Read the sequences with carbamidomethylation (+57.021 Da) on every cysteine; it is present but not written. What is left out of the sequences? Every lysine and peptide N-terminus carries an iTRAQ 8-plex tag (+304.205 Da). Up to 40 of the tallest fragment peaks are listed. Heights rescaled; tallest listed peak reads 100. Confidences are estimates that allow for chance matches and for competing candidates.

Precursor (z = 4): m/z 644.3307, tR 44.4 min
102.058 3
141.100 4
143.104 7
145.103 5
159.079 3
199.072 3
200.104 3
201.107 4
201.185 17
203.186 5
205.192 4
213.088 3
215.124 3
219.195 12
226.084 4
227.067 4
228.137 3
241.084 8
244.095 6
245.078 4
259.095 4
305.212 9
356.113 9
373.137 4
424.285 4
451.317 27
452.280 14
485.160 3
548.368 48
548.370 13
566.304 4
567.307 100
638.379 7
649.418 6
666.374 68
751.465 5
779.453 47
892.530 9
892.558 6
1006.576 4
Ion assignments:
mz,ion
451.317,y1
548.370,y2
649.418,y3
452.280,b1
567.307,b2
666.374,b3
779.453,b4
1006.576,b6
424.285,a1
638.379,a3
751.465,a4
200.104,internal AQ
227.067,internal ED-H2O
245.078,internal ED
373.137,internal NEE
305.212,whole tag
Leading candidate: FDVLLNEEEDAQFATPK [confident, 99%]
Chemical formula: C102[13C]14H180N26[15N]2O37 | Share of listed intensity explained: 65% | Backbone bonds with an ion: 8 of 16 | Residues the ladder does not order: L5-N6, E7-A14

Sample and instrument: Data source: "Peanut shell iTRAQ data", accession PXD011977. Organism(s): Arachis hypogaea. Experimental condition: run type: fraction series; material: shell; extract: high-pH reversed-phase peptide fraction; itraq channels: mixed treatment conditions. Protease for the digest: trypsin. MS/MS acquired on TripleTOF 5600.